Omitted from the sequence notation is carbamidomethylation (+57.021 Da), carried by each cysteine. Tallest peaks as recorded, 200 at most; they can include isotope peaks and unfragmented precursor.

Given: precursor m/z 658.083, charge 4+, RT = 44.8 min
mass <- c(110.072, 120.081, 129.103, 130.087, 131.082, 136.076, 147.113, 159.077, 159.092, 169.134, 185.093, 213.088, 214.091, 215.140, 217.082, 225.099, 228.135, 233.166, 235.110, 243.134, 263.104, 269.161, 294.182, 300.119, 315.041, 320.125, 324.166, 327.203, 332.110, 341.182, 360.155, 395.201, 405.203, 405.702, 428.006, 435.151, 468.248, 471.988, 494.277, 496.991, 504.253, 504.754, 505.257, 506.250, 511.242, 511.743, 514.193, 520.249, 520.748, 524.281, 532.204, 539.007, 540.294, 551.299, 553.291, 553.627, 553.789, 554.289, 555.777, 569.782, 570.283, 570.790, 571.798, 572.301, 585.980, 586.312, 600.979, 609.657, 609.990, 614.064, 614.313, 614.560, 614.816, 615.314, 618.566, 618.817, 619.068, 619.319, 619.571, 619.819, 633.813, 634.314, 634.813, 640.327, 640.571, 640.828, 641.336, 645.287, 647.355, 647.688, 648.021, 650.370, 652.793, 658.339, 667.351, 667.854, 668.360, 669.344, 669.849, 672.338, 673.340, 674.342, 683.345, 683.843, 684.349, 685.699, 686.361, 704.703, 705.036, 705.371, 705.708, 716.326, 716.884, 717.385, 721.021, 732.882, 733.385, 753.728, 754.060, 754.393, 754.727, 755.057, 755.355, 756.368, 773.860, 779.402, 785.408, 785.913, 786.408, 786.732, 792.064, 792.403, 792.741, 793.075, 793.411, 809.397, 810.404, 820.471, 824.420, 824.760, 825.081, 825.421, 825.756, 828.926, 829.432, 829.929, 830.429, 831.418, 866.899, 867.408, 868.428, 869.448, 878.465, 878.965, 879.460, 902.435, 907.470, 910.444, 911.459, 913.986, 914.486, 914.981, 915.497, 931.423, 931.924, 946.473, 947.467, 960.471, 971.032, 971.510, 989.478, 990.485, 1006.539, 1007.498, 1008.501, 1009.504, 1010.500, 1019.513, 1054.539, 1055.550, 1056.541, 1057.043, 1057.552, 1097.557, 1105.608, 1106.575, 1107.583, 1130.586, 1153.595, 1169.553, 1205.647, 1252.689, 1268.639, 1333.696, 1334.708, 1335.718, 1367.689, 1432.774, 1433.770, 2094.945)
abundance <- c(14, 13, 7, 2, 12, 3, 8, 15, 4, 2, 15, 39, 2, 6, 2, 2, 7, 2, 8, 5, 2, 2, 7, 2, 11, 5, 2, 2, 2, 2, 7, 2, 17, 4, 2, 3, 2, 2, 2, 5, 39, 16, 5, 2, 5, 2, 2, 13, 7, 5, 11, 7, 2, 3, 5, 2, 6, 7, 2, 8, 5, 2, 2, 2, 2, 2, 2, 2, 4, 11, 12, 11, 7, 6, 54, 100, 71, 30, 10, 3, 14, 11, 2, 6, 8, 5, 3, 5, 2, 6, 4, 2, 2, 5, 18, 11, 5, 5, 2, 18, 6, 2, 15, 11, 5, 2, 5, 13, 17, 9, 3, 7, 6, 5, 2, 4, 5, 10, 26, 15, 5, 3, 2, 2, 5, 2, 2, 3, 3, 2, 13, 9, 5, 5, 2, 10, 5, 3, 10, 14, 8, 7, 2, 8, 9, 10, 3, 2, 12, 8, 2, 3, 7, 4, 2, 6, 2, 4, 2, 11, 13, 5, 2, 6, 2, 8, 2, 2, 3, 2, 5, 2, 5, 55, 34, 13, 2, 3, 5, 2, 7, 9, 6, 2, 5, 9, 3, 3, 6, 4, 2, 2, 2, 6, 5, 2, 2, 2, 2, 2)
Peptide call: ASPDFGDIAVSHVGAVVPTHGFSSFK
Estimated probability: 0.99
Modified residues: none
Formula: C120H177N31O36
Calculated mass: 2628.2973 Da
Matched intensity: 64%
Cleavages seen: 22 of 25
Protein: Soluble calcium-activated nucleotidase 1 (CANT1, Q8WVQ1)
Protein positions: 323-348
Neutral mass: 2628.303 Da
Order not fixed by the main ion series: G14-A15, G21-F22
Explained peaks: 110.072 immonium H, 120.081 immonium F, 129.103 y1-18, 130.087 y1-17, 131.082 a2, 147.113 y1, 159.077 b2, 228.135 a3, 294.182 y2, 300.119 int(SPD), 320.125 int(DFG), 324.166 int(VSH), 327.203 int(VGAV), 360.155 int(PDF), 405.203 y7(2+), 405.702 y7(2+)+i, 435.151 int(DFGD), 468.248 y4, 504.253 y9(2+), 504.754 y9(2+)+i, 505.257 y9(2+)+2i, 532.204 int(PDFGD), 553.789 y10(2+), 554.289 y10(2+)+i, 585.980 y17(3+), 586.312 y17(3+)+i, 609.657 y18(3+), 618.566 y24(4+), 618.817 y24(4+)+i, 619.068 y24(4+)+2i, 619.319 y24(4+)+3i, 640.327 y25(4+), 645.287 int(PDFGDI), 647.355 y19(3+), 667.351 y13(2+), 667.854 y13(2+)+i, 668.360 y13(2+)+2i, 672.338 y6, 673.340 y6+i, 674.342 y6+2i, 685.699 y20(3+), 704.703 y21(3+), 705.036 y21(3+)+i, 705.371 y21(3+)+2i, 705.708 y21(3+)+3i, 716.884 y14(2+), 717.385 y14(2+)+i, 753.728 y22(3+), 754.060 y22(3+)+i, 754.393 y22(3+)+2i, 754.727 y22(3+)+3i, 785.408 y15(2+), 785.913 y15(2+)+i, 786.408 y15(2+)+2i, 792.064 y23(3+), 792.403 y23(3+)+i, 792.741 y23(3+)+2i, 793.075 y23(3+)+3i, 809.397 y7, 810.404 y7+i, 824.420 y24(3+), 824.760 y24(3+)+i, 828.926 y16(2+), 829.432 y16(2+)+i, 829.929 y16(2+)+2i, 830.429 y16(2+)+3i, 878.465 y17(2+), 878.965 y17(2+)+i, 879.460 y17(2+)+2i, 910.444 y8, 913.986 y18(2+), 914.486 y18(2+)+i, 914.981 y18(2+)+2i, 989.478 y9-18, 990.485 y9-18+i, 1007.498 y9, 1008.501 y9+i, 1009.504 y9+2i, 1010.500 y9+3i, 1106.575 y10, 1107.583 y10+i, 1205.647 y11, 1333.696 y13, 1334.708 y13+i, 1335.718 y13+2i, 1432.774 y14, 1433.770 y14+i

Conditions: Sample: Homo sapiens. Precursors were fragmented using HCD.